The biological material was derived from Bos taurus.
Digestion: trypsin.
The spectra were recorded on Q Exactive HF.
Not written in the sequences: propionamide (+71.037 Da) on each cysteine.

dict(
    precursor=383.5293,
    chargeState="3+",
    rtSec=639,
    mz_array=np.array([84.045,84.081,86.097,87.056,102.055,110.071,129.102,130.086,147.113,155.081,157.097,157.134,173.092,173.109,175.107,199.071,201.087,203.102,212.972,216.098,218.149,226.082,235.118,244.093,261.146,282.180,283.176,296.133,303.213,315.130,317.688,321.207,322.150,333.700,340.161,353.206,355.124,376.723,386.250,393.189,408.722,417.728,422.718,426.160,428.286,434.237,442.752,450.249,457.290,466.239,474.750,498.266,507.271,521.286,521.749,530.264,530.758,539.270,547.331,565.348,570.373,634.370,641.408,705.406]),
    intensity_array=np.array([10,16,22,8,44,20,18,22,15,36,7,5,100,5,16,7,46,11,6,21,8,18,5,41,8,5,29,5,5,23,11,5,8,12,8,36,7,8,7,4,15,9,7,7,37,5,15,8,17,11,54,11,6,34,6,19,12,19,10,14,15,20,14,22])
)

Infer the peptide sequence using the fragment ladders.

The 3+ precursor ion, m/z 383.5293, has neutral mass 1147.566 Da.

y series, read from the C-terminus, beginning at water plus a proton (19.018):
y1 147.113: +128.095 = K
y2 303.213: +156.100 = R
y3 450.249: +147.036 = M(+15.99)
y4 521.286: +71.037 = A
y5 634.370: +113.084 = L/I
y6 705.406: +71.036 = A
From the last y ion to the whole peptide (MH+): 443.17 = a stretch that the mass alone does not identify

Start at 1.007 (a proton) and follow the b series from the N-terminus:
b2 201.087: +200.080 = possibly A + E (order not shown)
b3 315.130: +114.043 = N

Across the two ladders, b 315.130 to the complement of y 705.406: 129.04 = E

Combined: {200.080}NEALAM[Oxidation]RK. These steps give only the mass of each gap. Leu and Ile weigh the same, so both are written L.

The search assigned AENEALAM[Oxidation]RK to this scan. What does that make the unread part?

AE weighs 200.080, for the gap of 200.080.
Total: 1147.566 Da calculated, 1147.566 Da from the precursor.

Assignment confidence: secure
Annotated peaks: 84.045: E-H2O immonium, 84.081: K-NH3 immonium, 86.097: L/I immonium, 87.056: N immonium, 102.055: E immonium, 129.102: y1-H2O, 130.086: y1-NH3, 147.113: y1, 173.092: a2, 201.087: b2, 216.098: EN-CO internal, 226.082: EN-H2O internal, 244.093: EN internal, 261.146: y4 2+, 303.213: y2, 315.130: b3, 317.688: y5 2+, 321.207: y6-CH4SO 2+, 353.206: y6 2+, 386.250: y3-CH4SO, 408.722: y7-H2O 2+, 417.728: y7 2+, 426.160: b4-H2O, 442.752: y8-CH4SO 2+, 450.249: y3, 457.290: y4-CH4SO, 466.239: y8-NH3 2+, 474.750: y8 2+, 507.271: y9-CH4SO 2+, 521.286: y4, 530.264: y9-H2O 2+, 530.758: y9-NH3 2+, 539.270: y9 2+, 570.373: y5-CH4SO, 634.370: y5, 641.408: y6-CH4SO, 705.406: y6